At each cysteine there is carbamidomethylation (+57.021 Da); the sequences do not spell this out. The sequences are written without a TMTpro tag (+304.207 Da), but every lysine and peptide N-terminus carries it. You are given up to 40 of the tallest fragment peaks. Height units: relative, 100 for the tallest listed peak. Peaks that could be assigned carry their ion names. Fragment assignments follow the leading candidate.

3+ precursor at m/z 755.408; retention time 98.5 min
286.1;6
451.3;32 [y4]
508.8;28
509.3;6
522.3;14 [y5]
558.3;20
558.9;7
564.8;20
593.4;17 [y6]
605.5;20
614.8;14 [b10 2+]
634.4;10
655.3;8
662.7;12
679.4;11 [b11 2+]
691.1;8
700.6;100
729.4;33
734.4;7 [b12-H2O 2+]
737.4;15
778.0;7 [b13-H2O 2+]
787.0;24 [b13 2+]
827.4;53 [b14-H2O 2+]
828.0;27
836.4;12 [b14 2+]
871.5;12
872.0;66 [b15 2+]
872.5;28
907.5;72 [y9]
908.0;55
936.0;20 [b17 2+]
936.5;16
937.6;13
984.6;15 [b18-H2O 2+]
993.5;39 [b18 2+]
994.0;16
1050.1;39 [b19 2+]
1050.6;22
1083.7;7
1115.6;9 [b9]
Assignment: VVDGAGNVVLEQSVAAGDIF
How sure: 90%
Runners-up: none in contention
Calculated mass: 2263.2021 Da
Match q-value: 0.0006
Taxon: Streptomyces formicae
Specificity: one end was not made by the enzyme
Residues whose order the peaks leave open: V1-V9, Q12-S13

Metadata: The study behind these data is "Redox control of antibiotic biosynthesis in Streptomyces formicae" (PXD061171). Taxon: Streptomyces formicae. The sample: material: whole-cell biomass; medium: SFM agar; time: 5 days growth. Proteins were subjected to digestion with trypsin. Measured on Orbitrap Eclipse (CID). Fragment tolerance: 0.5 m/z.